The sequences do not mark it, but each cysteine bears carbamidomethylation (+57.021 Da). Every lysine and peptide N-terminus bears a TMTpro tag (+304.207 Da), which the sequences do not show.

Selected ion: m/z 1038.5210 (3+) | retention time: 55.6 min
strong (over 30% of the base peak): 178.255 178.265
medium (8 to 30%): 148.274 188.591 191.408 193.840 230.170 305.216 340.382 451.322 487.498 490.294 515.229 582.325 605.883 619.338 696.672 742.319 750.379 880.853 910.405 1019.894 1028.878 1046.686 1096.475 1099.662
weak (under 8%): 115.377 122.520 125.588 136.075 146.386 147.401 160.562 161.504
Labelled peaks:
m/z 451.32: y1 +K
m/z 1046.69: y3 +YK
m/z 490.29: b2 +GQ
m/z 619.34: b3 +E
m/z 750.38: b4 +M
m/z 910.41: b5 +C
m/z 1096.48: b7 +AD
m/z 136.08: imm. Y
m/z 305.22: whole tag
Proposed sequence: GQEMCADYSENTFTEYKK
Confidence: highly likely
PTMs: only the fixed ones
Calculated mass: 3112.5303 Da
Matched intensity: 25%
Backbone bonds with an ion: 7 of 17
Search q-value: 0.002
Source protein: Vitamin D-binding protein (Gc, P21614)
Measured neutral mass: 3112.541 Da

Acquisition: This one is from Mus musculus. Recorded for this sample: material: heart. The enzyme used for digestion was trypsin. The measurements used Orbitrap Fusion Lumos as the mass spectrometer and HCD for fragmentation.